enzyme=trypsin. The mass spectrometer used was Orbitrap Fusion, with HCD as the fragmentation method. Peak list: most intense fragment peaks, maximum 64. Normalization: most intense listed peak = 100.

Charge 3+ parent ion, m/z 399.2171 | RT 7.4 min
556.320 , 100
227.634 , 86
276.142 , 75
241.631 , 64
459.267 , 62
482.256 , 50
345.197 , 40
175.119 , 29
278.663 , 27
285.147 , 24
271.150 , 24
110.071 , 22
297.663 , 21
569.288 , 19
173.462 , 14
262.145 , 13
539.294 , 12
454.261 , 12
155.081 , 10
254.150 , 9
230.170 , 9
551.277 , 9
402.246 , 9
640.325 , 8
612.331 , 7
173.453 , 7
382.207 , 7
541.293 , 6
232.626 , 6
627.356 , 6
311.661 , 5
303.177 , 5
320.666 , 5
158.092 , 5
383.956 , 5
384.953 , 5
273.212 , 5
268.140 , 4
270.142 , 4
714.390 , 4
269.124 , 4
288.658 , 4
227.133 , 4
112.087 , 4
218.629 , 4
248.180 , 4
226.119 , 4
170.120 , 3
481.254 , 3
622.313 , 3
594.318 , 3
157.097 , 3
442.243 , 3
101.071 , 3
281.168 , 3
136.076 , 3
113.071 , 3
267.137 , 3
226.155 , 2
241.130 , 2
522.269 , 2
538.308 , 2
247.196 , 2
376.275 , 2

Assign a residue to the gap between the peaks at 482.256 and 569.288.
Delta = 87.032; match: serine (S) (residue mass 87.032).

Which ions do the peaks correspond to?
556.32 -> y5, 276.14 -> b3-H2O++, 241.63 -> b2++, 459.27 -> y4, 482.26 -> b2, 345.20 -> b1, 175.12 -> y1, 278.66 -> y5++, 285.15 -> b3++, 110.07 -> immonium H, 569.29 -> b3, 539.29 -> y5-NH3, 454.26 -> a2, 155.08 -> PG internal, 254.15 -> PGV internal, 230.17 -> intact tag, 551.28 -> b3-H2O, 402.25 -> y3, 640.33 -> b4, 612.33 -> a4, 382.21 -> PGVQ internal, 541.29 -> a3, 232.63 -> b2-H2O++, 627.36 -> y6, 311.66 -> b4-H2O++, 303.18 -> y2, 320.67 -> b4++, 158.09 -> y1-NH3, 714.39 -> y7, 112.09 -> immonium R-NH3, 226.12 -> APG internal, 622.31 -> b4-H2O, 157.10 -> GV internal, 442.24 -> y4-NH3, 101.07 -> immonium Q

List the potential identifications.
1. [+229.1629]-DHSAPGVQR	0.99

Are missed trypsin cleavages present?
No site was missed.

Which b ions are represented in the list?
b1, b2, b3 and b4.